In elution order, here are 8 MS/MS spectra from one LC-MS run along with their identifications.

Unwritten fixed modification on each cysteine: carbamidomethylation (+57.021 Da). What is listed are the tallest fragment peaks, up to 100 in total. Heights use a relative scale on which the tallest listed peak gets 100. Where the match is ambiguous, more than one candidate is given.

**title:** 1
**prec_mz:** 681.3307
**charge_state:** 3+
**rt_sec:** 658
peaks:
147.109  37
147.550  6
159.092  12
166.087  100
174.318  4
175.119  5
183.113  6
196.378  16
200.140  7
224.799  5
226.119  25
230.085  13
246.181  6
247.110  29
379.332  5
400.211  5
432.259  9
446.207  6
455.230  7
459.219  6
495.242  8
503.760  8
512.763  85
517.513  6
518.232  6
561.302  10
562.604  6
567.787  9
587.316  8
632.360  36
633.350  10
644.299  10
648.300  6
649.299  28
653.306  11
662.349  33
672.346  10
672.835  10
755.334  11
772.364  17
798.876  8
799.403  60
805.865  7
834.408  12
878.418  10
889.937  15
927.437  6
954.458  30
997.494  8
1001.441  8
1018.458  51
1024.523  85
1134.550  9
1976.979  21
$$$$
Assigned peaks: 159.092: imm W | 183.113: b2-CH4SO+ | 226.119: internal-PQ | 246.181: y2+ | 247.110: b2+ | 400.211: y6++ | 432.259: y3+ | 446.207: b4+ | 455.230: y7-H2O++ | 459.219: internal-KNTD | 503.760: y8-H2O++ | 512.763: y8++ | 561.302: y4+ | 662.349: y5+ | 799.403: y6+ | 805.865: b14++ | 834.408: y14++ | 954.458: b9-CH4SO+ | 1001.441: b9-NH3+ | 1018.458: b9+ | 1024.523: y8+
Best candidate: VM(+15.99)QANKNTDPQHTEWVK [0.99]
PTMs: oxidation on M2
Molecular formula: C87H136N26O29S
Bonds covered: 9 of 16
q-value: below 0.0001
Neutral mass: 2040.970 Da
Order not fixed by the main ion series: V1-M2, N5-D9, P10-Q11, V16-K17

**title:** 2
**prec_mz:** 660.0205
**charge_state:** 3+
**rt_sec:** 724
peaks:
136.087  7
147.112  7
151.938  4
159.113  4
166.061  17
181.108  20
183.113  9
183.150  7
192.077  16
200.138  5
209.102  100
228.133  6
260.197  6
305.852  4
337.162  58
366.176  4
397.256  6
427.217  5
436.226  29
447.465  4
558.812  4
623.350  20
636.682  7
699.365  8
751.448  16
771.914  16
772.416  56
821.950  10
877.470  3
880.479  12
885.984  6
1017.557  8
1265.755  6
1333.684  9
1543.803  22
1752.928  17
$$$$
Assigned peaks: 147.112: y1+ | 181.108: a2+ | 200.138: internal-QV-CO | 209.102: b2+ | 228.133: internal-QV | 260.197: y2+ | 337.162: b3+ | 366.176: internal-VHE | 397.256: y3+ | 427.217: internal-PITD | 436.226: b4+ | 558.812: y9++ | 623.350: y5+ | 751.448: y6+ | 771.914: y13++ | 880.479: y7+ | 1017.557: y8+ | 1752.928: y15-NH3+
Best candidate: AHQVPITDVHEKPEHLK [0.99]
PTMs: none
Molecular formula: C88H140N26O26
Bonds covered: 11 of 16
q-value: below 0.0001
Neutral mass: 1977.040 Da
Order not fixed by the main ion series: A1-H2, P5-D8, P13-E14

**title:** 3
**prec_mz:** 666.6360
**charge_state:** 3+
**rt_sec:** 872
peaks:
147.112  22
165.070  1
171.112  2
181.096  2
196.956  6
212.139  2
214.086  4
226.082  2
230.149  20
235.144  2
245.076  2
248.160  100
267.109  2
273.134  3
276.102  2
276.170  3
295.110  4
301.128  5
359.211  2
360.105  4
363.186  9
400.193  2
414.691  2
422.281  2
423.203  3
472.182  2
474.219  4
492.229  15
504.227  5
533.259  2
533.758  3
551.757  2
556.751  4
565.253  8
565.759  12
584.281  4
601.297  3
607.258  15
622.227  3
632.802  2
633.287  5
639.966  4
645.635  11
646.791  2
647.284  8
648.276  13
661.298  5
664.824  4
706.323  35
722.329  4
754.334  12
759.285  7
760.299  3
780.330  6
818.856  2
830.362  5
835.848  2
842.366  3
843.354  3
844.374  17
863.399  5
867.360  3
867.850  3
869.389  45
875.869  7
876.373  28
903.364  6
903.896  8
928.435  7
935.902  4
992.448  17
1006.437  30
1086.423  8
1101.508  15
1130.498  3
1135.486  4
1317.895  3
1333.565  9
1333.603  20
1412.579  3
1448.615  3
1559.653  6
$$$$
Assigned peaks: 147.112: y1+ | 230.149: y2-H2O+ | 245.076: internal-DE | 248.160: y2+ | 267.109: internal-EH | 273.134: internal-HY-CO | 276.102: internal-M(+15.99)Q | 276.170: b2+ | 295.110: internal-FM(+15.99) | 301.128: internal-HY | 360.105: internal-DED | 363.186: y3+ | 423.203: b3+ | 474.219: y4-H2O+ | 492.229: y4+ | 533.259: b4-H2O+ | 556.751: b9-NH3++ | 565.253: b9++ | 607.258: y5+ | 646.791: b10++ | 648.276: b5-NH3+ | 706.323: y6+ | 863.399: b7+ | 867.360: b14-NH3++ | 869.389: y7+ | 875.869: b14++ | 992.448: b8+ | 1006.437: y8+ | 1135.486: y9+ | 1333.603: y11+
Best candidate: KFM(+15.99)QNPTEHYVDEDTK [0.99]
PTMs: oxidation on M3
Molecular formula: C86H128N22O31S
Bonds covered: 12 of 15
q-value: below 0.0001
Neutral mass: 1996.886 Da
Order not fixed by the main ion series: K1-F2, Q4-N5, P6-T7

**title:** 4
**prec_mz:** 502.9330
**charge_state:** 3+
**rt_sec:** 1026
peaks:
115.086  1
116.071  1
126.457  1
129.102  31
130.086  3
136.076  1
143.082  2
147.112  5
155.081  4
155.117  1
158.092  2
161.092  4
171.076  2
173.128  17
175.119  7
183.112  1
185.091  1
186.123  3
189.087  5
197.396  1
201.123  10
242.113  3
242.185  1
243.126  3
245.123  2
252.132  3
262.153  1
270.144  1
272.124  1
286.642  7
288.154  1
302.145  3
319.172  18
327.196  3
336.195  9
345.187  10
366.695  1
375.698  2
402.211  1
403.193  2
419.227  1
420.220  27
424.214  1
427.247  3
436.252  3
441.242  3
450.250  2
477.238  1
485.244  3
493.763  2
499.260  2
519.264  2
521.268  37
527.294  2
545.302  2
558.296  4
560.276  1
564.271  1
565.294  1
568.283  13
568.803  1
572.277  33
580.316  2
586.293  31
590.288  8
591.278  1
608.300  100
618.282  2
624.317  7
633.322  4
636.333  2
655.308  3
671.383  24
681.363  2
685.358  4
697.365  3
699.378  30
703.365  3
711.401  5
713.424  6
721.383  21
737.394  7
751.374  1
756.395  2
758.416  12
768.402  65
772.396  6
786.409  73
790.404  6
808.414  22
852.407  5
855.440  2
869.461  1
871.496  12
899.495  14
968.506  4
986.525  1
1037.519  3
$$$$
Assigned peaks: 155.081: internal-PG | 158.092: y1-NH3+ | 161.092: a2+ | 171.076: b2-H2O+ | 173.128: internal-SI-CO | 175.119: y1+ | 183.112: internal-SI-H2O | 189.087: b2+ | 201.123: internal-SI | 242.113: internal-PGS | 245.123: y2-NH3+ | 252.132: y5-H2O++ | 262.153: y2+ | 270.144: internal-SIS-H2O | 288.154: internal-SIS | 302.145: y3-NH3+ | 319.172: y3+ | 345.187: b3+ | 402.211: y4-H2O+ | 403.193: y4-NH3+ | 420.220: y4+ | 441.242: b9-H2O++ | 450.250: b9++ | 493.763: b10++ | 499.260: b5+ | 521.268: y5+ | 558.296: a6+ | 568.283: b6-H2O+ | 586.293: b6+ | 590.288: y6-H2O+ | 591.278: y6-NH3+ | 608.300: y6+ | 671.383: a7+ | 681.363: b7-H2O+ | 699.378: b7+ | 703.365: y7-H2O+ | 721.383: y7+ | 758.416: a8+ | 768.402: b8-H2O+ | 786.409: b8+ | 790.404: y8-H2O+ | 808.414: y8+ | 871.496: a9+ | 899.495: b9+ | 968.506: b10-H2O+ | 986.525: b10+
Best candidate: STRPGSISLSTTGSR [0.99]
PTMs: none
Molecular formula: C60H107N21O24
Bonds covered: 12 of 14
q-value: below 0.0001
Neutral mass: 1505.777 Da
Order not fixed by the main ion series: S1-T2, P4-G5

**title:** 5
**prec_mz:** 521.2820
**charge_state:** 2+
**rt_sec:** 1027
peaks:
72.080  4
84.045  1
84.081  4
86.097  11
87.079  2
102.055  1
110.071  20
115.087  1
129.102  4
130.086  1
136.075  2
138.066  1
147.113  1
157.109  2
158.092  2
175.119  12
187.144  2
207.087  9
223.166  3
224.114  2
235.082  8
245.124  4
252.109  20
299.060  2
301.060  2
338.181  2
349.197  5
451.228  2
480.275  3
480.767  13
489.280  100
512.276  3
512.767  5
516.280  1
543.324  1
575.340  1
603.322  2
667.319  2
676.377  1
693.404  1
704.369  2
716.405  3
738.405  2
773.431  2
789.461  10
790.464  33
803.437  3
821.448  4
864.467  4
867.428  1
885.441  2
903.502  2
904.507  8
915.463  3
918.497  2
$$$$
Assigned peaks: 86.097: imm L/I | 136.075: imm Y | 158.092: y1-NH3+ | 175.119: y1+ | 245.124: y2-NH3+ | 512.276: parent-H2O++ | 512.767: parent-NH3++ | 575.340: y5+ | 603.322: b5-CH4SO+ | 667.319: b5+ | 716.405: b6-CH4SO+ | 738.405: y6+ | 803.437: b7-CH4SO+ | 821.448: y7-CH4SO+ | 867.428: b7+ | 885.441: y7+
Best candidate: RM(+15.99)YSLLSR [0.90]
PTMs: oxidation on M2
Molecular formula: C44H76N14O13S
Bonds covered: 5 of 7
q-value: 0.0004
Neutral mass: 1040.549 Da
Order not fixed by the main ion series: S4-L5, L6-S7

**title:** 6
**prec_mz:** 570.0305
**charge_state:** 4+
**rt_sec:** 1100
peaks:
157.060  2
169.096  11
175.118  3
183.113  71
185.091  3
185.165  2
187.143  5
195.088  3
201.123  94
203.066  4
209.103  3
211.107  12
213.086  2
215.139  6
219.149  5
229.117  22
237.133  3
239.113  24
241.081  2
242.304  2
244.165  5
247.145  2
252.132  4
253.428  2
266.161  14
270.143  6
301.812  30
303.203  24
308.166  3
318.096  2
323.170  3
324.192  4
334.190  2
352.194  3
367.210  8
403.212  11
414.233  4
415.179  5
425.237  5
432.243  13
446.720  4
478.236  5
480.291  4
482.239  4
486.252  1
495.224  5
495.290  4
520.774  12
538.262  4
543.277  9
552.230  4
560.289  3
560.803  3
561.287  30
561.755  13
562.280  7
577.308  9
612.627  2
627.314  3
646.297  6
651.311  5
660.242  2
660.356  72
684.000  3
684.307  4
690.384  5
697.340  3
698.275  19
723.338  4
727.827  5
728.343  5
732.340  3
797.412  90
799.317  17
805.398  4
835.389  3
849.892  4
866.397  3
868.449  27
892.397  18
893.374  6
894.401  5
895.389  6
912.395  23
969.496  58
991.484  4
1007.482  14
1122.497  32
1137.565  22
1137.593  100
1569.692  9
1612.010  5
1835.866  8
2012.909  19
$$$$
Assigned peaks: 169.096: internal-PA | 185.091: internal-DP-CO | 187.143: internal-LT-CO | 201.123: a2+ | 203.066: internal-DS | 209.103: internal-AH | 211.107: b2-H2O+ | 213.086: internal-DP | 215.139: internal-LT | 229.117: b2+ | 237.133: internal-HV | 239.113: internal-TH | 252.132: internal-PAT-H2O | 266.161: internal-HK | 270.143: internal-PAT | 303.203: y3+ | 324.192: b3-H2O+ | 352.194: internal-LTH | 367.210: internal-THK | 403.212: b7-H2O++ | 414.233: y4-H2O+ | 415.179: internal-VEEG | 425.237: b4-H2O+ | 432.243: y4+ | 478.236: internal-PATAH | 480.291: internal-LTHK | 520.774: y10++ | 543.277: y5-H2O+ | 560.289: y11-H2O++ | 561.287: y5+ | 561.755: b10-H2O++ | 577.308: internal-PATAHV | 646.297: b12-NH3++ | 660.356: y6+ | 690.384: b6-H2O+ | 732.340: b14-NH3++ | 797.412: y7+ | 849.892: b16-H2O++ | 868.449: y8+ | 969.496: y9+ | 1007.482: b9-H2O+ | 1122.497: b10-H2O+ | 1137.593: y11+ | 1569.692: y15+
Best candidate: EVLTHKDSDDPATAHVEEGVK [0.99]
PTMs: none
Molecular formula: C96H153N27O37
Bonds covered: 11 of 20
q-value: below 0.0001
Neutral mass: 2276.093 Da
Order not fixed by the main ion series: E1-V2, L3-K6, D7-D10, G19-K21

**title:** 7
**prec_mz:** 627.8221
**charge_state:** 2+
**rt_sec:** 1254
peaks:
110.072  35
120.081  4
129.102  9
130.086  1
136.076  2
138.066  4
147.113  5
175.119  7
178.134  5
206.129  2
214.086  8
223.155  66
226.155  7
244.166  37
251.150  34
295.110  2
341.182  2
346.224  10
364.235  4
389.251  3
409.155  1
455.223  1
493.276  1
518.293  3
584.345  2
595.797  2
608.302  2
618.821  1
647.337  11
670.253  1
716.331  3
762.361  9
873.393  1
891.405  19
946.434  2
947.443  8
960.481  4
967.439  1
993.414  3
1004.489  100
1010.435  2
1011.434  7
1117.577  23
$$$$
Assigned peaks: 110.072: imm H | 175.119: y1+ | 223.155: a2+ | 251.150: b2+ | 346.224: b3-H2O+ | 364.235: b3+ | 389.251: y3+ | 493.276: b4+ | 518.293: y4+ | 608.302: b5+ | 618.821: parent-H2O++ | 647.337: y5+ | 762.361: y6+ | 873.393: y7-H2O+ | 891.405: y7+ | 967.439: b8+ | 1004.489: y8+ | 1117.577: y9+
Best candidate: HIIEDEETLR [0.99]
PTMs: none
Molecular formula: C53H87N15O20
Bonds covered: 9 of 9
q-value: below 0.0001
Neutral mass: 1253.630 Da
Order not fixed by the main ion series: none

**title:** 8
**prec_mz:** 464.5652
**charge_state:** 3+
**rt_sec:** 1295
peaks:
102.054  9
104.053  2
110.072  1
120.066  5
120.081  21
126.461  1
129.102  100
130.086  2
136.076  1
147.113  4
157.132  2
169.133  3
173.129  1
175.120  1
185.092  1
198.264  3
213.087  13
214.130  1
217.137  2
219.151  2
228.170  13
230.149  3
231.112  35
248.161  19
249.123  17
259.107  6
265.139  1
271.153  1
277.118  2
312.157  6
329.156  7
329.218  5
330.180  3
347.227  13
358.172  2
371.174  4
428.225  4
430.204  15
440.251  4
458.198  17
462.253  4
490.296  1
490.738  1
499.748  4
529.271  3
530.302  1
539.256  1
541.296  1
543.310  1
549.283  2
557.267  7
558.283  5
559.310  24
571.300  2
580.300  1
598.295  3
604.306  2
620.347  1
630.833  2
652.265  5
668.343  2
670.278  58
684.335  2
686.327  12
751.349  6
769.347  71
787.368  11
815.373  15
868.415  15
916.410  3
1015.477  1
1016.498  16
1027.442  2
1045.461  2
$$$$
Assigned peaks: 102.054: a1+ | 120.066: y1+ | 120.081: imm F | 230.149: y2-H2O+ | 248.161: y2+ | 249.123: a2+ | 259.107: b2-H2O+ | 271.153: y5-H2O++ | 277.118: b2+ | 312.157: internal-PDV | 329.156: internal-GRD | 329.218: y3-H2O+ | 347.227: y3+ | 358.172: b3-H2O+ | 428.225: internal-VGRD | 440.251: internal-PDVK | 458.198: internal-GRDE | 462.253: y4+ | 499.748: y9-H2O++ | 541.296: y5-H2O+ | 549.283: y10-H2O++ | 558.283: y10++ | 559.310: y5+ | 571.300: b5-H2O+ | 686.327: b6-H2O+ | 815.373: b7-H2O+ | 1016.498: y9+ | 1027.442: b9-H2O+ | 1045.461: b9+
Best candidate: EFVGRDEPDVKT [0.99]
PTMs: none
Molecular formula: C60H94N16O22
Bonds covered: 7 of 11
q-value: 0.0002
Neutral mass: 1390.674 Da
Order not fixed by the main ion series: E1-F2, G4-E7

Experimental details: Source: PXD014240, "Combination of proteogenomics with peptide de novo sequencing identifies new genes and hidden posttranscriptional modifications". The sample material stems from Sordaria macrospora. The sample: strain: R19027 (wild type); genotype: wild type; genome: PRJNA391581; material: mycelium; time: 7 days; medium: BMM liquid medium; method: trypsin digestion, pH 8. Proteins were proteolysed with trypsin.